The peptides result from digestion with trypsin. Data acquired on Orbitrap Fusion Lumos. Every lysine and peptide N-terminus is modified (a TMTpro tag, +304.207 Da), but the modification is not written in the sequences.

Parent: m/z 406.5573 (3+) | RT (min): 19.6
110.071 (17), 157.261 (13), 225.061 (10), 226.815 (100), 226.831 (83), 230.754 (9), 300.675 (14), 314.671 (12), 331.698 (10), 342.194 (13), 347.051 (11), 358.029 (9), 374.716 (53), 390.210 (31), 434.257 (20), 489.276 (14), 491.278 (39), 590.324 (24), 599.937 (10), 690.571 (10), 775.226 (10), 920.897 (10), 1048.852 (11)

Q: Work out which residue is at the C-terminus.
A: Arginine (R)

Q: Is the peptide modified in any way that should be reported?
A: None to report.

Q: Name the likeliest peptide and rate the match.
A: EGHTVSGAR
How sure: near certain

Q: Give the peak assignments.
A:
390.210 y4
489.276 y5
590.324 y6
434.257 b1
491.278 b2
314.671 b3++
110.071 imm H

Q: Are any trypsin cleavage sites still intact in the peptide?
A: No, none.

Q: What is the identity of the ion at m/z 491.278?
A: The m/z 491.278 peak is b2, meaning the first 2 residues (EG), charge 1+.

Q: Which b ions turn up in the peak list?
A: b1, b2 and b3.